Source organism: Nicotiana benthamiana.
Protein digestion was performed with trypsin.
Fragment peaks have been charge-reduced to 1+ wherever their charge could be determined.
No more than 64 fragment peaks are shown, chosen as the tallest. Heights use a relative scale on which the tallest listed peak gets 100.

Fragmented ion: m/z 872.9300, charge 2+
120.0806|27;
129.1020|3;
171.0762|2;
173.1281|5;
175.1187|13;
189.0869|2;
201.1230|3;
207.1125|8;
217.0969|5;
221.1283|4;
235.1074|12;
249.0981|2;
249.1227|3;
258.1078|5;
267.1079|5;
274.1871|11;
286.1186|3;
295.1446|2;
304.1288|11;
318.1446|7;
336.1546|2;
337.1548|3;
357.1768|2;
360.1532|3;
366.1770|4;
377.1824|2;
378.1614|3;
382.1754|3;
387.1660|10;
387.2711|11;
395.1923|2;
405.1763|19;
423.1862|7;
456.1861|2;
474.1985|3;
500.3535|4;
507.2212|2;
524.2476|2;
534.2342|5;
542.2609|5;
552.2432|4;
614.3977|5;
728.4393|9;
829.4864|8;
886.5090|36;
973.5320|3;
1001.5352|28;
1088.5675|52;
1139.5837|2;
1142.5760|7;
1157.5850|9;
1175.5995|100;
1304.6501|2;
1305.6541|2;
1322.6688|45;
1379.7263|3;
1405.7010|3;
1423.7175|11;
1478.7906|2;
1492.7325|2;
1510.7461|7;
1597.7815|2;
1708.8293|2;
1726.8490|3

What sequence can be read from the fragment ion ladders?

Precursor neutral mass is 1743.845 Da (m/z 872.9300, charge state 2+).

For the y series, read from the C-terminus and start from water plus a proton (19.018):
y1 175.1187: +156.1009 = R
y2 274.1871: +99.0684 = V
y3 387.2711: +113.0840 = L/I
y4 500.3535: +113.0824 = L/I
y5 614.3977: +114.0442 = N
y6 728.4393: +114.0416 = N
y7 829.4864: +101.0471 = T
y8 886.5090: +57.0226 = G
y9 1001.5352: +115.0262 = D
y10 1088.5675: +87.0323 = S
y11 1175.5995: +87.0320 = S
y12 1322.6688: +147.0693 = F
y13 1423.7175: +101.0487 = T
y14 1510.7461: +87.0286 = S
y15 1597.7815: +87.0354 = S
Final y -> MH+: 147.07 = F

b series, N-terminal residue first, counted from a proton (1.007):
b2 235.1074: +234.1001 = perhaps A + Y, or F + S, or H + P (order unknown)
b4 423.1862: +188.0788 = perhaps G + M, or S + T (order unknown)

The peptide that matches is FSSTFSSDGTNNLIVR, with a calculated mass of 1743.843 Da. These steps cannot tell L from I.

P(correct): 0.99
Identified fragments: y11 1175.5995; y10 1088.5675; y12 1322.6688; y8 886.5090; y9 1001.5352; immonium F 120.0806; b4-18 405.1763; y1 175.1187; b2 235.1074; y2 274.1871; y13 1423.7175; b3-18 304.1288; y3 387.2711; y11-18 1157.5850; y6 728.4393; a2 207.1125; y7 829.4864; y14 1510.7461; b4 423.1862; internal STF-18 318.1446; b2-18 217.0969; y5 614.3977; internal TF-28 221.1283; y4 500.3535; b5-18 552.2432; internal TF 249.1227; y13-18 1405.7010; a4 395.1923; internal ST-18 171.0762; y14-18 1492.7325; internal STF 336.1546; y15 1597.7815; internal ST 189.0869; y12-18 13C 1305.6541; y12-18 1304.6501